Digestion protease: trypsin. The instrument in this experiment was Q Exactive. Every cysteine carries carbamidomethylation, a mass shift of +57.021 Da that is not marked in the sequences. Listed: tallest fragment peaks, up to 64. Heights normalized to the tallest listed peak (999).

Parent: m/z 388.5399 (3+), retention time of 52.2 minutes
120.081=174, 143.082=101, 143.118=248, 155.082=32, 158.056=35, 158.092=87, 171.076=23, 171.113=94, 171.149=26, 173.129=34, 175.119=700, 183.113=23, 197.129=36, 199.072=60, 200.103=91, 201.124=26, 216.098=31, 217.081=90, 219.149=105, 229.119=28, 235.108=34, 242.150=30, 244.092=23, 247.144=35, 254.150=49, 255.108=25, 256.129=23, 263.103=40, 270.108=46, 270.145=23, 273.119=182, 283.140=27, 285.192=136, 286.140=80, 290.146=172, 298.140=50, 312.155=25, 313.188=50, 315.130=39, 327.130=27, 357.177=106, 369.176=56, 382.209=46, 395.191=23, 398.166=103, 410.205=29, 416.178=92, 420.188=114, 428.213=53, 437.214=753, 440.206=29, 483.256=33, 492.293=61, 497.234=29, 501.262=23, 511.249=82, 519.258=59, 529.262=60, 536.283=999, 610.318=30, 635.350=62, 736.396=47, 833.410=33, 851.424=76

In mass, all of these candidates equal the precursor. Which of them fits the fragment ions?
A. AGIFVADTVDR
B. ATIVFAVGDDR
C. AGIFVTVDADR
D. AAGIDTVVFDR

D
Match counts for b and y ions: 3 for A, 2 for B, 3 for C and 12 for D.

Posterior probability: 99%
Peaks accounted for: {"120.08": "imm. F", "143.08": "b2", "143.12": "int. GI-CO", "158.09": "y1-NH3", "171.11": "int. GI", "173.13": "int. TV-CO", "175.12": "y1", "183.11": "int. TV-H2O", "199.07": "int. DT-H2O", "200.10": "b3", "201.12": "int. TV", "217.08": "int. DT", "219.15": "int. VF-CO", "229.12": "int. ID", "235.11": "int. FD-CO", "242.15": "int. AGI", "247.14": "int. VF", "263.10": "int. FD", "273.12": "y2-NH3", "285.19": "a4", "286.14": "int. GID", "290.15": "y2", "313.19": "b4", "357.18": "int. AGID", "410.21": "b5-H2O", "420.19": "y3-NH3", "428.21": "b5", "437.21": "y3", "501.26": "a6", "519.26": "y4-NH3", "529.26": "b6", "536.28": "y4", "610.32": "b7-H2O", "635.35": "y5", "736.40": "y6", "833.41": "y7-H2O", "851.42": "y7"}